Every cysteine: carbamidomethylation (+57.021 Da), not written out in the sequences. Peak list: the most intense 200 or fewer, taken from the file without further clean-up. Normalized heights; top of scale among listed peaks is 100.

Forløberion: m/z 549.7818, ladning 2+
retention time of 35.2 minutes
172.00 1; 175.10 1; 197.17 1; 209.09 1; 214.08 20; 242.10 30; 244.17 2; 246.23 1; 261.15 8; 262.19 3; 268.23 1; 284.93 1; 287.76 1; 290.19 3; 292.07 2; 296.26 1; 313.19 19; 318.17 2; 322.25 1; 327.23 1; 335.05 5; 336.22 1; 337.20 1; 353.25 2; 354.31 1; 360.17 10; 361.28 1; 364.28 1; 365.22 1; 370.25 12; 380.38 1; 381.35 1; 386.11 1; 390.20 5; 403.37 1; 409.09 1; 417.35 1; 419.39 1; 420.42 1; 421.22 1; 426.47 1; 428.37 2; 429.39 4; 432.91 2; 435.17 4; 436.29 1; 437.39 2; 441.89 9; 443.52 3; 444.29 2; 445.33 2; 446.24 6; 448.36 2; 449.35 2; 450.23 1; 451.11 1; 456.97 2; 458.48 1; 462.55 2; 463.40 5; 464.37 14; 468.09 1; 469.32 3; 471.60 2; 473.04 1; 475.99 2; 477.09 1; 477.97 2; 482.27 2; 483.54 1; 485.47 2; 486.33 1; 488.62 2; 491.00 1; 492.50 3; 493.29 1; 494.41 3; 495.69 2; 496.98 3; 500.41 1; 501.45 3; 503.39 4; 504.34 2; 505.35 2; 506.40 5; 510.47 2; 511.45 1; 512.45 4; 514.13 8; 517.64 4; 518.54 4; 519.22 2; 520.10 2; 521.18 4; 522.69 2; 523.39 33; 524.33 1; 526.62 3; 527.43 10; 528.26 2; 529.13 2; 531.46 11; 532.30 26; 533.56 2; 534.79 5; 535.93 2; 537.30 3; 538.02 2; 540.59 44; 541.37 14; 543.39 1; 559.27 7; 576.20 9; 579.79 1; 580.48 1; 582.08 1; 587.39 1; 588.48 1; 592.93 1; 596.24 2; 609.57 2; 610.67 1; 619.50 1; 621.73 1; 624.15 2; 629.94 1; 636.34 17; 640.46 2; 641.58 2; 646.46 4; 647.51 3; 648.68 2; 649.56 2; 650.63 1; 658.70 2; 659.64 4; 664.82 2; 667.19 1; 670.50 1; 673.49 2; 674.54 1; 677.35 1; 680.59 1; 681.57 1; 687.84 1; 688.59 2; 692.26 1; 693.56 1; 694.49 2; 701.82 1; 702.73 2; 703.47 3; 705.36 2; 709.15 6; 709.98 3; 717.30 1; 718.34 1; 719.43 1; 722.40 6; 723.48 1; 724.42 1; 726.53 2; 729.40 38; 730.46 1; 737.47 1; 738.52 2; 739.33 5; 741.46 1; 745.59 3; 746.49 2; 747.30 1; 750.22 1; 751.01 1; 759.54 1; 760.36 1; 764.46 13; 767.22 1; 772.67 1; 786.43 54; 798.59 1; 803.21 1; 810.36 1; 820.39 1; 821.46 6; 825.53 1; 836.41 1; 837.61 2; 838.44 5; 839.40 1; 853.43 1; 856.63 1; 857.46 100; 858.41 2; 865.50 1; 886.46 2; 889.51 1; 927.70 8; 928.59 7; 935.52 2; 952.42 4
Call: GNYQIYVNK - 99%
Chemical formula: C50H75N13O15
Calculated mass: 1097.5506 Da
Explained intensity: 23%
Bond coverage: 7 of 8
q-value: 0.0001
Protein: Exodeoxyribonuclease 7 large subunit (xseA, A6QH68)
Neutral mass: 1097.549 Da
Residues whose order the peaks leave open: G1-N2
Fragment annotation:
540.59: prec-H2O++
523.39: y4
636.34: y5
464.37: y7++
764.46: y6
360.17: y3
576.20: b5
261.15: y2
559.27: b5-NH3
446.24: b4-NH3
722.40: b6-NH3
821.46: b7-NH3
335.05: b3
739.33: b6
838.44: b7
952.42: b8
524.33: y4 isotope
839.40: b7 isotope
723.48: b6-NH3 isotope
361.28: y3 isotope

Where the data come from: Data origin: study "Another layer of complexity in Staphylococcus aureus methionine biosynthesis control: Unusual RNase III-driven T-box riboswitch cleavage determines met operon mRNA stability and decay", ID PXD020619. Sampled organism(s): Staphylococcus aureus subsp. aureus str. Newman. Sample details: strain: Newman; material: cells; medium: chemically defined medium without methionine; treatment: methionine addition after methionine deprivation; dose: 10 mM methionine; time: 240 min after methionine addition; method: Orbitrap Elite, label-free. The sample was digested using trypsin. Acquired with CID fragmentation. Expect fragment mass errors of up to 0.5 m/z.